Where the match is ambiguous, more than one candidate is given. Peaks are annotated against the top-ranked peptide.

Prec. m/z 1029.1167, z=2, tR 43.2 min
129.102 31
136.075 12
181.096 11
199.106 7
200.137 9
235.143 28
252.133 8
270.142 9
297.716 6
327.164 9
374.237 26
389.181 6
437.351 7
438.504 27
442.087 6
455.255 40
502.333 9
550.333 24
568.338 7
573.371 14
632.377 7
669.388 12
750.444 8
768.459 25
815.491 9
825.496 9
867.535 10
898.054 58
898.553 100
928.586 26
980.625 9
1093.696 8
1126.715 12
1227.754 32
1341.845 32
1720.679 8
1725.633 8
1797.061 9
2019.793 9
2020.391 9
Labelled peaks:
y1-H2O: 129.102
immonium Y: 136.075
a2: 235.143
PTA-H2O internal: 252.133
PTA internal: 270.142
PTAG internal: 327.164
y3: 374.237
y4: 502.333
y5: 573.371
y7: 815.491
y17^2: 898.054
y17^2 iso1: 898.553
y8: 928.586
y10: 1126.715
y11: 1227.754
Proposed peptide: YVPTAGKLTVVILEAKNLK [very likely]
Modified residues: none
Chemical formula: C96H165N23O26
Monoisotopic mass: 2056.2296 Da
Precursor mass error: -5.2 ppm
Share of listed intensity explained: 55%
Protein: Synaptotagmin-1 (SYT1, P21579)
Species: Homo sapiens
Precursor neutral mass: 2056.219 Da

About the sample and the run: The sample is from Homo sapiens. Digestion was done with trypsin. Fragment ions were generated by HCD.